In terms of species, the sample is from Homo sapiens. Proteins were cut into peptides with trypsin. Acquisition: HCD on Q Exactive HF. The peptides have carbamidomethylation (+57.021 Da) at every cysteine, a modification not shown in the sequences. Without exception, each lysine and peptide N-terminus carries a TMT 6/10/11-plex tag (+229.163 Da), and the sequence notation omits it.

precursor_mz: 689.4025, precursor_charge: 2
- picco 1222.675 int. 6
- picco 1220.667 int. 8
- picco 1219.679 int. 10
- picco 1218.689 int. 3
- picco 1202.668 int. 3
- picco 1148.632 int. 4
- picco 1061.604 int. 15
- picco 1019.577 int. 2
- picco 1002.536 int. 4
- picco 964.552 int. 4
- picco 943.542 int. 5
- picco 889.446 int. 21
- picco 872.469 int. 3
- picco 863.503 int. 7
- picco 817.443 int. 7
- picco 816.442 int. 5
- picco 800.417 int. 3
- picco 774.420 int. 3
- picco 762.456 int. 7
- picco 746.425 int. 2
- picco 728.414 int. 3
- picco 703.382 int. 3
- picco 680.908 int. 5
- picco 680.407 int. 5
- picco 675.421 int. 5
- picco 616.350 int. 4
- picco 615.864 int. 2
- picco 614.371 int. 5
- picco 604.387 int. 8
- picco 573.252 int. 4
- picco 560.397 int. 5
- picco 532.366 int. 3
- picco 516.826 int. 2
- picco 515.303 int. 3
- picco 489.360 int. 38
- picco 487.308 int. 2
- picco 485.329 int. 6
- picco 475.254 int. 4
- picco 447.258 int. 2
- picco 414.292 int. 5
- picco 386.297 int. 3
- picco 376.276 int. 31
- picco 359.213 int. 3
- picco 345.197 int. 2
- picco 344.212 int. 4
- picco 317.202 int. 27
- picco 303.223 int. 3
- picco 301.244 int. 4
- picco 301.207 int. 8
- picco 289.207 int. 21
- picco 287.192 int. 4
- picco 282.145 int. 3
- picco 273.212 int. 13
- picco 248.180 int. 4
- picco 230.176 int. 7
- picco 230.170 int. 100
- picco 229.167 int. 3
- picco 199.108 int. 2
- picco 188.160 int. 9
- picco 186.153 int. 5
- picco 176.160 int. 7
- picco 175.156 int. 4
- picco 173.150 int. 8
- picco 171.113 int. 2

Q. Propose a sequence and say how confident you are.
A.
- SPTTSADLK: 0.99

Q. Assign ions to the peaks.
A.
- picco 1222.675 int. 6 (unknown)
- picco 1220.667 int. 8 (unknown)
- picco 1219.679 int. 10 (unknown)
- picco 1218.689 int. 3 (unknown)
- picco 1202.668 int. 3 (unknown)
- picco 1148.632 int. 4 (unknown)
- picco 1061.604 int. 15 (y8)
- picco 1019.577 int. 2 (unknown)
- picco 1002.536 int. 4 (b8)
- picco 964.552 int. 4 (y7)
- picco 943.542 int. 5 (unknown)
- picco 889.446 int. 21 (b7)
- picco 872.469 int. 3 (unknown)
- picco 863.503 int. 7 (y6)
- picco 817.443 int. 7 (unknown)
- picco 816.442 int. 5 (unknown)
- picco 800.417 int. 3 (unknown)
- picco 774.420 int. 3 (b6)
- picco 762.456 int. 7 (y5)
- picco 746.425 int. 2 (a6)
- picco 728.414 int. 3 (unknown)
- picco 703.382 int. 3 (b5)
- picco 680.908 int. 5 (unknown)
- picco 680.407 int. 5 (unknown)
- picco 675.421 int. 5 (y4)
- picco 616.350 int. 4 (b4)
- picco 615.864 int. 2 (unknown)
- picco 614.371 int. 5 (unknown)
- picco 604.387 int. 8 (y3)
- picco 573.252 int. 4 (int. PTTSAD)
- picco 560.397 int. 5 (unknown)
- picco 532.366 int. 3 (unknown)
- picco 516.826 int. 2 (unknown)
- picco 515.303 int. 3 (b3)
- picco 489.360 int. 38 (y2)
- picco 487.308 int. 2 (a3)
- picco 485.329 int. 6 (unknown)
- picco 475.254 int. 4 (unknown)
- picco 447.258 int. 2 (unknown)
- picco 414.292 int. 5 (unknown)
- picco 386.297 int. 3 (unknown)
- picco 376.276 int. 31 (y1)
- picco 359.213 int. 3 (unknown)
- picco 345.197 int. 2 (unknown)
- picco 344.212 int. 4 (unknown)
- picco 317.202 int. 27 (b1)
- picco 303.223 int. 3 (unknown)
- picco 301.244 int. 4 (unknown)
- picco 301.207 int. 8 (unknown)
- picco 289.207 int. 21 (a1)
- picco 287.192 int. 4 (unknown)
- picco 282.145 int. 3 (unknown)
- picco 273.212 int. 13 (unknown)
- picco 248.180 int. 4 (unknown)
- picco 230.176 int. 7 (unknown)
- picco 230.170 int. 100 (cleaved tag)
- picco 229.167 int. 3 (unknown)
- picco 199.108 int. 2 (int. PT)
- picco 188.160 int. 9 (unknown)
- picco 186.153 int. 5 (unknown)
- picco 176.160 int. 7 (unknown)
- picco 175.156 int. 4 (unknown)
- picco 173.150 int. 8 (unknown)
- picco 171.113 int. 2 (int. PT-CO)